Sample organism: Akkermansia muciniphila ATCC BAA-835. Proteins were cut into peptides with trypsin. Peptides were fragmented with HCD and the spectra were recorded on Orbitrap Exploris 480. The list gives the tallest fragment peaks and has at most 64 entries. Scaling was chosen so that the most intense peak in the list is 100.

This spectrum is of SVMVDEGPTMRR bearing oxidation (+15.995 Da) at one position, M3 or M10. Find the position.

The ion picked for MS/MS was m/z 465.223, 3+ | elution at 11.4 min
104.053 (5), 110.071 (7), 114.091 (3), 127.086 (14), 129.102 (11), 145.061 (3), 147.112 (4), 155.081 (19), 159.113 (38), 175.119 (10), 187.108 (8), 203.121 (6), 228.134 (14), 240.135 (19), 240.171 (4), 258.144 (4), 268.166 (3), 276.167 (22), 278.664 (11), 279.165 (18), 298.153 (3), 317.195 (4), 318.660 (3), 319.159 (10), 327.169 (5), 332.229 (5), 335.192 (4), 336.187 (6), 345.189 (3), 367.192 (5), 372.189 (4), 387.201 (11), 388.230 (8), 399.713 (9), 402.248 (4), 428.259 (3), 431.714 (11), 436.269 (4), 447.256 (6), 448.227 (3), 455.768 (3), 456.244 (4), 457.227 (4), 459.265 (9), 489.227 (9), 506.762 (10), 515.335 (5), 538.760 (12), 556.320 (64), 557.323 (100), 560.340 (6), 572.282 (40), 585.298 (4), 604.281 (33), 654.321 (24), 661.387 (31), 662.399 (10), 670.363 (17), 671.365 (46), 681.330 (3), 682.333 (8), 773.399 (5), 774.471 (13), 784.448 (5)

Checked against y7(2+) at 431.714, y8(2+) at 489.227 and y9(2+) at 538.760: M10 fits, no fit for M3. SVMVDEGPTM[Oxidation]RR, with M10 as the site.

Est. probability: 0.99
Peak labels: immonium M (104.053), a2 (159.113), y1 (175.119), b2 (187.108), y6-CH4SO(2+) (335.192), y6(2+) (367.192), y7-CH4SO(2+) (399.713), y7(2+) (431.714), y8-CH4SO(2+) (457.227), y8(2+) (489.227), y9-CH4SO(2+) (506.762), y9(2+) (538.760), y10-CH4SO(2+) (572.282), y10(2+) (604.281)
Likely interfering peptide: GSINPAAAAR (2+), giving b2 (145.061), b3 (258.144), y3 (317.195), b4 (372.189), y4 (388.230), y5 (459.265), y6 (556.320), y7 (670.363)